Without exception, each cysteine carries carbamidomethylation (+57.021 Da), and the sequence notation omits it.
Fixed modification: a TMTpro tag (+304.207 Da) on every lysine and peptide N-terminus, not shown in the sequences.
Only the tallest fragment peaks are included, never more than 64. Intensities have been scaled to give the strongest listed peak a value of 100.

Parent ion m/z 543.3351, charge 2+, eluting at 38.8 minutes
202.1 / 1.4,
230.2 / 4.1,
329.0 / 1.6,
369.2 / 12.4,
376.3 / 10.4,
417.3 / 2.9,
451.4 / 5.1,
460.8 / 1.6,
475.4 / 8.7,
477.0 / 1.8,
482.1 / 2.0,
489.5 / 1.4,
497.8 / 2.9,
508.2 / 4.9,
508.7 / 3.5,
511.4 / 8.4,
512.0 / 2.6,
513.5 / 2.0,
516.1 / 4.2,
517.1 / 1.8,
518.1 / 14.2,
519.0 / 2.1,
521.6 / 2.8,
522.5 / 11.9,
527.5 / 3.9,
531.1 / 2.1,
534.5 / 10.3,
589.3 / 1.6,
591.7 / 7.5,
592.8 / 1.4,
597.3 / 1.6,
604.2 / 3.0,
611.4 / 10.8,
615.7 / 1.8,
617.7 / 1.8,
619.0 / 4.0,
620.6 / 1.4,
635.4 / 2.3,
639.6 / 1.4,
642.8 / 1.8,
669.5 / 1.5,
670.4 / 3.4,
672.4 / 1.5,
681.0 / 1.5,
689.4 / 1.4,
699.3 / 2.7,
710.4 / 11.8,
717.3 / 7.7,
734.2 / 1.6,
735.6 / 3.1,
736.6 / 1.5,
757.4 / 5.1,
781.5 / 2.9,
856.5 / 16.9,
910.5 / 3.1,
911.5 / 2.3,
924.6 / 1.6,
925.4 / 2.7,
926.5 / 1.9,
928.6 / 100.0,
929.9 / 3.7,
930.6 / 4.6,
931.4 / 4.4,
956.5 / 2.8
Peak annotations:
ion	m/z
y3 +PPR	369.2
y6 +LDL	710.4
b1 +A	376.3
b3 +LD	604.2
b4 +L	717.3
b4-H2O	699.3
p-H2O²⁺	534.5
Potential peptides:
1) ALDLPPR 0.45
2) ALPLPDR 0.10
3) another sequence or form 0.45

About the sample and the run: Taxonomy: Mus musculus. Recorded for this sample: material: retina; mixed conditions: nine mouse strains at 4, 12 and 18 months, both sexes, plus pooled carrier channel. Enzyme: trypsin. These are CID spectra acquired on Orbitrap Eclipse. MS2 resolution: low (0.5 m/z tolerance).